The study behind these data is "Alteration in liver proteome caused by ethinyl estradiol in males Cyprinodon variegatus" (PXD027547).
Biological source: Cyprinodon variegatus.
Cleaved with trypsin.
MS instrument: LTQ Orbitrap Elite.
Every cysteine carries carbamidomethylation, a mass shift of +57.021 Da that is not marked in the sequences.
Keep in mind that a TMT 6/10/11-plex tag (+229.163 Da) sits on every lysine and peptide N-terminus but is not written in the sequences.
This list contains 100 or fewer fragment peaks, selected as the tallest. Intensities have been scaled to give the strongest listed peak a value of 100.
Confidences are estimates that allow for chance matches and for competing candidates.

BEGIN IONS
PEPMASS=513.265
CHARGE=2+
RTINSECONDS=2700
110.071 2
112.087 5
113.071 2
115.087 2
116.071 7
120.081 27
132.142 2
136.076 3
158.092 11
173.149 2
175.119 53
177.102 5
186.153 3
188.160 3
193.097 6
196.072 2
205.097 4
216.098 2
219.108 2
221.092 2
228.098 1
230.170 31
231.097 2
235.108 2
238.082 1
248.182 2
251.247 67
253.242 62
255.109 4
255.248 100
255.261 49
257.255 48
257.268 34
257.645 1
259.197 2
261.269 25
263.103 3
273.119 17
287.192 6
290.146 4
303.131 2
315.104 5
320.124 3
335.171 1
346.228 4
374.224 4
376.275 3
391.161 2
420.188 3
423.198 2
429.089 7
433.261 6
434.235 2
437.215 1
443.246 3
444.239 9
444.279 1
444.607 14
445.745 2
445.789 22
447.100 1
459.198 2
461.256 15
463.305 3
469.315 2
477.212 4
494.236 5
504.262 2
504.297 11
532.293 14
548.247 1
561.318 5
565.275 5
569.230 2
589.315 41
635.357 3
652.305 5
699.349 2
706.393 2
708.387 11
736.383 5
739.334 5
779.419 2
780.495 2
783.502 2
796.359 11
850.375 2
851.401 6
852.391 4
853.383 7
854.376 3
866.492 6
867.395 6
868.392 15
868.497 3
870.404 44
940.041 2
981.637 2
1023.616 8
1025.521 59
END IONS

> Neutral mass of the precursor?
Result 1024.515 Da; calc: (m/z − 1.00728) × 2.

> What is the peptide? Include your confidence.
  GSSAGFDR (prob. 0.99)

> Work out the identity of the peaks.
112.087 Imm-R-NH3, 120.081 Imm-F, 158.092 y1-NH3, 175.119 y1, 216.098 int(SAG), 230.170 whole tag, 259.197 a1, 273.119 y2-NH3, 287.192 b1, 290.146 y2, 303.131 int(SSAG), 320.124 int(GFD), 346.228 a2, 374.224 b2, 391.161 int(AGFD), 420.188 y3-NH3, 433.261 a3, 437.215 y3, 443.246 b3-H2O, 461.256 b3, 477.212 y4-NH3, 494.236 y4, 504.262 precursor-H2O(2+), 504.297 a4, 532.293 b4, 548.247 y5-NH3, 561.318 a5, 565.275 y5, 589.315 b5, 652.305 y6, 708.387 a6, 736.383 b6, 739.334 y7, 1025.521 precursor

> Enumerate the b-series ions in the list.
b1, b2, b3, b4, b5 and b6.

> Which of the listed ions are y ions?
y1, y2, y3, y4, y5, y6 and y7.

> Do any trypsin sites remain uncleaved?
No missed cleavages.

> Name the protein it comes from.
Proteasome subunit alpha type (A0A3Q2CV74), residues 4 to 11 (not unique: other genes encoding it, 1).